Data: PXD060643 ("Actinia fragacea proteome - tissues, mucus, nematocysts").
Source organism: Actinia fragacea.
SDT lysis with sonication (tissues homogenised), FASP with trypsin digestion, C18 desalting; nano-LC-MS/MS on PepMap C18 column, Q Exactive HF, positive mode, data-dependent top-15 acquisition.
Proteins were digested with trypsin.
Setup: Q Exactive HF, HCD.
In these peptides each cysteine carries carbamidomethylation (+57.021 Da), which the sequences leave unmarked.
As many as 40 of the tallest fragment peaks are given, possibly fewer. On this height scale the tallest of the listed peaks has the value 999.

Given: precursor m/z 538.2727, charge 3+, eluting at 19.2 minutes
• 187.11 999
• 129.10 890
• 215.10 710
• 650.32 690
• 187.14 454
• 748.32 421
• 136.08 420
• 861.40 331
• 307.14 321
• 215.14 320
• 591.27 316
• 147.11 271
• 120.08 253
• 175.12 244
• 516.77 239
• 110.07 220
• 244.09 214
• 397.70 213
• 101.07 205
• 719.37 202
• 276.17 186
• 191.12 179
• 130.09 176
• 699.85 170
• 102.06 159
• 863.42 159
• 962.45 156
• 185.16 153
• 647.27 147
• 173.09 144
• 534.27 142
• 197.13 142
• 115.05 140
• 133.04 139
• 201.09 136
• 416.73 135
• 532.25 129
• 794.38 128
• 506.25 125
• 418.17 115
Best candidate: DVVPDRHPYVQCK
Confidence in the match: 99%
Modified residues: only the fixed ones
Formula: C70H109N21O21S
Calculated monoisotopic mass: 1611.7828 Da
Matched intensity: 56%
Cleavages seen: 6 of 12
Precursor neutral mass: 1611.796 Da
Termini: one end was not made by the enzyme
Stretches of unproven order: D1-V2, P4-H7, P8-Y9, V10-Q11
Ions assigned: y1 (147.11) | y2 (307.14) | y4 (534.27) | y6 (794.38) | y6++ (397.70) | y10++ (650.32) | y11++ (699.85) | b2 (215.10) | y1-H2O (129.10) | y1-NH3 (130.09) | y3-NH3 (418.17) | a2 (187.11) | internal VP (197.13) | internal PDRH (506.25) | imm. Q (101.07) | imm. H (110.07) | imm. C(cam) (133.04) | imm. Y (136.08)